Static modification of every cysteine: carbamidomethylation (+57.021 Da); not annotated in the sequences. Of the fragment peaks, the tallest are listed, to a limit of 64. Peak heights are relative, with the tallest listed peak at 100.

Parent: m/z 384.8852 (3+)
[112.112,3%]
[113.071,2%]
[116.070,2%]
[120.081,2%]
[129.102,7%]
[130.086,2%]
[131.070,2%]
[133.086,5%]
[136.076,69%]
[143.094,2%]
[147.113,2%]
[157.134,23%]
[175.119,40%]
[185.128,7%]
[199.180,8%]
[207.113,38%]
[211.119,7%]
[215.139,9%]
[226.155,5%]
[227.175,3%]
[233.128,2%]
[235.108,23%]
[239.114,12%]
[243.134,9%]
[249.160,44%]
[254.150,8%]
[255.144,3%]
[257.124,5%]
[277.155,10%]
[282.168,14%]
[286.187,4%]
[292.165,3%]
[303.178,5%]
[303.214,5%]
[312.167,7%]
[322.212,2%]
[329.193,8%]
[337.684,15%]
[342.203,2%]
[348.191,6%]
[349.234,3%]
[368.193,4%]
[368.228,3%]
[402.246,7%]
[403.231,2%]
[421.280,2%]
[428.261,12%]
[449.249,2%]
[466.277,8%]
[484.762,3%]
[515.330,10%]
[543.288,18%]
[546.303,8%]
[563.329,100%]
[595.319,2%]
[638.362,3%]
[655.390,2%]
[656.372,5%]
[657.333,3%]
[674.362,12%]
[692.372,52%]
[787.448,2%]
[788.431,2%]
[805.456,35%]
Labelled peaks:
136.076: immonium Y
157.134: a2
175.119: y1
185.128: b2
207.113: internal AY-CO
215.139: internal IE-CO
235.108: internal AY
243.134: internal IE
249.160: internal YI-CO
277.155: internal YI
282.168: y4++
286.187: y2-NH3
292.165: internal YK
303.214: y2
337.684: y5-H2O++
348.191: b3
403.231: y6++
449.249: y3-NH3
466.277: y3
484.762: y7++
546.303: y4-NH3
563.329: y4
674.362: y5-H2O
692.372: y5
787.448: y6-H2O
788.431: y6-NH3
805.456: y6
Call: LAYIEPYKR (high)
Modifications: none
Elemental formula: C55H85N13O14
Matched intensity: 75%
Bonds covered: 7 of 8
Organism: Homo sapiens
Precursor neutral mass: 1151.634 Da

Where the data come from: The sample is from Homo sapiens. For digestion, trypsin was used. The technique used to fragment the peptides was HCD.